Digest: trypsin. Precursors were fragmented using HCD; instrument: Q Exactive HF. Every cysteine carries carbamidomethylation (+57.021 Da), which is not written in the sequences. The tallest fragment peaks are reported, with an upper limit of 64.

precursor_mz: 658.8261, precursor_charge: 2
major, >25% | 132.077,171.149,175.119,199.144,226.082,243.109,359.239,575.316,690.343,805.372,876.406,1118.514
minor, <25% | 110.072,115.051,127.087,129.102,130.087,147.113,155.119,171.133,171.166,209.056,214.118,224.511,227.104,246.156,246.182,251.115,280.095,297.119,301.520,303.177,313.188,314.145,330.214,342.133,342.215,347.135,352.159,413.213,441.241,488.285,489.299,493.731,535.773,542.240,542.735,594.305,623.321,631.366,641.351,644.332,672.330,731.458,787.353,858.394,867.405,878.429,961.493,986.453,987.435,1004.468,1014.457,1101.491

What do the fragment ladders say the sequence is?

The neutral mass is 1315.638 Da for the 2+ precursor at m/z 658.8261.

Stepping through the y ions from the C-terminus, beginning from water plus a proton (19.018):
y1 175.119: +156.101 = R
y2 246.156: +71.037 = A
y3 359.239: +113.083 = L/I
y4 488.285: +129.046 = E
y5 575.316: +87.031 = S
y6 690.343: +115.027 = tentatively D
y7 805.372: +115.029 = D
y8 876.406: +71.034 = A
y9 1004.468: +128.062 = Q
y10 1118.514: +114.046 = N
MH+ exceeds the last y ion by 198.13, corresponding to tentatively V + V

For the b series, read from the N-terminus and start from a proton (1.007):
b2 199.144: +198.137 = tentatively V + V
b3 313.188: +114.044 = N
b4 441.241: +128.053 = Q

Reading, N- to C-terminus: [198.137 Da]NQAD[115.027 Da]SELAR (unresolved stretches are given as masses). L = Leu or Ile.

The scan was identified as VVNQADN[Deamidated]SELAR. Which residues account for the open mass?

Gap 198.137 -> VV (198.137)
Gap 115.027 -> N[Deamidated] (115.027)
The peptide's calculated mass is 1315.637 Da.

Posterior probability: 99%
Fragment assignments: a2 171.149 | y1 175.119 | b2 199.144 | int VN 214.118 | int NQ 243.109 | y2 246.156 | b3 313.188 | int NQA 314.145 | y3-NH3 342.215 | y3 359.239 | int VNQA 413.213 | b4 441.241 | y4 488.285 | y9-H2O^2 493.731 | y5 575.316 | y6-H2O 672.330 | y6 690.343 | y7-H2O 787.353 | y7 805.372 | y8-H2O 858.394 | y8 876.406 | y9-H2O 986.453 | y9-NH3 987.435 | y9 1004.468 | y10-NH3 1101.491 | y10 1118.514